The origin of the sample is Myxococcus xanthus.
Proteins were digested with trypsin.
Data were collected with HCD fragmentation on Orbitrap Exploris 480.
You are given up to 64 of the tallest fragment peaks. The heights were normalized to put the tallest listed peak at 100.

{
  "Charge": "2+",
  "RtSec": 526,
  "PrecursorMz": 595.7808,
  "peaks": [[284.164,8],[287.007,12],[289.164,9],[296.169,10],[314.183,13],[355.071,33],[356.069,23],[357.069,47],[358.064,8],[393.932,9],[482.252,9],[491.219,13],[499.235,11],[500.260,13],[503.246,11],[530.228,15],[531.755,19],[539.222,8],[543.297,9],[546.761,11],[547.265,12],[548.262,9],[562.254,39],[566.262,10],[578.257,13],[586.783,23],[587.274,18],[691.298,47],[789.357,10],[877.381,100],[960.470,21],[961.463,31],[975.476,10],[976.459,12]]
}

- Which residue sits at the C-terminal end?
  Arginine, i.e. R.

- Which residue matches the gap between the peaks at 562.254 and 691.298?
  The gap amounts to 129.044; the matching residue is glutamate (E) at residue mass 129.043.

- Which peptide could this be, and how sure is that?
  1. GAGKWEASGGDR [near certain]

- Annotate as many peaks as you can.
  y8 = 877.381, y7 = 691.298, y6 = 562.254, prec-H2O++ = 586.783, y10++ = 531.755, prec-NH3++ = 587.274, y5 = 491.219, b4 = 314.183, b5 = 500.260, y9++ = 503.246, b4-H2O = 296.169, b5-H2O = 482.252

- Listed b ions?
  b4 and b5.

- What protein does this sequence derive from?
  Biosynthetic arginine decarboxylase (speA, A0A7Y4IF32), residues 230 to 241.